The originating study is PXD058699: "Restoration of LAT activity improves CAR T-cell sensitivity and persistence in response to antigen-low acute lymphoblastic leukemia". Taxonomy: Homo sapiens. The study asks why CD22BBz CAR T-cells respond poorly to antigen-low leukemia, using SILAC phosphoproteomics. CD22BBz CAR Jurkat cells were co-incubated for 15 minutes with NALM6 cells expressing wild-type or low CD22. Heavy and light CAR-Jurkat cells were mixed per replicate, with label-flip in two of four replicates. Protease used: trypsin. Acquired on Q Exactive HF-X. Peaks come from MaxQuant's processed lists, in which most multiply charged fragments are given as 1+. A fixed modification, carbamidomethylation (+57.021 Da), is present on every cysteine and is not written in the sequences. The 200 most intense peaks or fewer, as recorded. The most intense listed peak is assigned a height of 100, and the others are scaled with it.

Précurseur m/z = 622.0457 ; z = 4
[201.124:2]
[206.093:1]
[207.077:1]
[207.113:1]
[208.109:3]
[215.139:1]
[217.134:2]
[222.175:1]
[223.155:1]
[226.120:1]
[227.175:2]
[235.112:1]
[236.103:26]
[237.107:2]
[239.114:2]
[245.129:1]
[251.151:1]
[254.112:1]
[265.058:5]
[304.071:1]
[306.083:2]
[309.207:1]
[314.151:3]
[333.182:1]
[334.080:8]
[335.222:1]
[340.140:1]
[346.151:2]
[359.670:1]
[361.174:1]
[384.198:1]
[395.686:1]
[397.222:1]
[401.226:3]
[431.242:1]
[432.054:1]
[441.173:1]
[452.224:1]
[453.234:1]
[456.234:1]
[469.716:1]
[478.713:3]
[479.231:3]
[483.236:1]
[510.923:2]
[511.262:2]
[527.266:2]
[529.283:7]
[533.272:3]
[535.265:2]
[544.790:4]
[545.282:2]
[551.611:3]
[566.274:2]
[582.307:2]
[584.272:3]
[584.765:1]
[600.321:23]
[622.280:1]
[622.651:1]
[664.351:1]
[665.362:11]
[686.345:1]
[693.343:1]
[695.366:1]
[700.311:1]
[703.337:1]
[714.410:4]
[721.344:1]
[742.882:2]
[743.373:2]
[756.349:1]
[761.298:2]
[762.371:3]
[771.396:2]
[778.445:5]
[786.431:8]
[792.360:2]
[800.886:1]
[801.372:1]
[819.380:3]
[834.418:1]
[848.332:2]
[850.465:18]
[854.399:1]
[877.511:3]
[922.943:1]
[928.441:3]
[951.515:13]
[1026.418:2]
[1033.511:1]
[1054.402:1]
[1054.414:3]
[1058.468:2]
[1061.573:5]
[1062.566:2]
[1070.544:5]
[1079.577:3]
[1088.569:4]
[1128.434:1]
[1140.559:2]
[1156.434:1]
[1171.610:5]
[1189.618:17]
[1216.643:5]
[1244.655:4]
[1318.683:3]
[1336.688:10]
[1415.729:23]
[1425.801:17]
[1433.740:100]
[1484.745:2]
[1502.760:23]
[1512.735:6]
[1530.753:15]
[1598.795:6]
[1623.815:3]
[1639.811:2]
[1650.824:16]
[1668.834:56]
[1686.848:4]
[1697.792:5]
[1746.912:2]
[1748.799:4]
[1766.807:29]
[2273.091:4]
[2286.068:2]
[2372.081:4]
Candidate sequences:
#1 LSSESHHGGS[+79.9663]PIHW[+15.9949]VLPAGMSAK[+4.0251]: low, 60%
#2 something unlisted: low, 40%
Explained peaks: 222.175 y2; 309.207 y3; 665.362 y7; 333.182 y7 2+; 778.445 y8; 877.511 y9; 1079.577 y10; 1216.643 y11; 922.943 y17 2+; 2372.081 y22; 201.124 b2; 1156.434 b11; 1061.573 y10-H2O; 1746.912 y17-H3PO4; 1058.468 b11-H3PO4